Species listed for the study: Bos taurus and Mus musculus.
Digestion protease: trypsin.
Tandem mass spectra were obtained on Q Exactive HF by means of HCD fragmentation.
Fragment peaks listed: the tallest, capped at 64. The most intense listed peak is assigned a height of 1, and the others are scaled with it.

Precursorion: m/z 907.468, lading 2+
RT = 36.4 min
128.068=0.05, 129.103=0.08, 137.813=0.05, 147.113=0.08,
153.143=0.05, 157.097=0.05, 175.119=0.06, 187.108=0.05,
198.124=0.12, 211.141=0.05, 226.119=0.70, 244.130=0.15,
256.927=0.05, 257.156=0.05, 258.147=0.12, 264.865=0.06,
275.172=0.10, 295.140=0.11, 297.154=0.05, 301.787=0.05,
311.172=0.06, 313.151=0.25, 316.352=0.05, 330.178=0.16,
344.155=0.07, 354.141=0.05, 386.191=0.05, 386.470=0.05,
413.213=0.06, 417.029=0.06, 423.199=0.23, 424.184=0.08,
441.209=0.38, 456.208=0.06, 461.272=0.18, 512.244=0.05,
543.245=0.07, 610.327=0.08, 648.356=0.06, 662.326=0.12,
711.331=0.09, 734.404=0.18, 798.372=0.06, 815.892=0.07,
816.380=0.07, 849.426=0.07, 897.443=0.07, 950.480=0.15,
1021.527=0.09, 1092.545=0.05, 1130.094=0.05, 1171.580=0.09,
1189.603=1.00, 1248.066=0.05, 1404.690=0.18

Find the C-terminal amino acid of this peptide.
The residue is lysine (K).

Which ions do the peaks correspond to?
147.113 [y1] | 275.172 [y2] | 461.272 [y4] | 734.404 [y7] | 849.426 [y8] | 950.480 [y9] | 1021.527 [y10] | 1092.545 [y11] | 1189.603 [y12] | 1404.690 [y14] | 129.103 [y1-H2O] | 258.147 [y2-NH3] | 1171.580 [y12-H2O] | 226.119 [int(AAT-H2O)] | 244.130 [int(AAT)] | 295.140 [int(PQS-H2O)] | 297.154 [int(APQ)] | 313.151 [int(PQS)] | 344.155 [int(QSQ)] | 441.209 [int(PQSQ)] | 456.208 [int(PAATD)]

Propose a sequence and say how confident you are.
IAPQSQPAATDSSVSVQK (prob. 99%)

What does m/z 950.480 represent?
The ion y9 gives the peak at m/z 950.480; it corresponds to the last 9 residues (TDSSVSVQK), charge 1+.

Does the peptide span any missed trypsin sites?
Zero.

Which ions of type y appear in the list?
y1, y2, y4, y7, y8, y9, y10, y11, y12 and y14.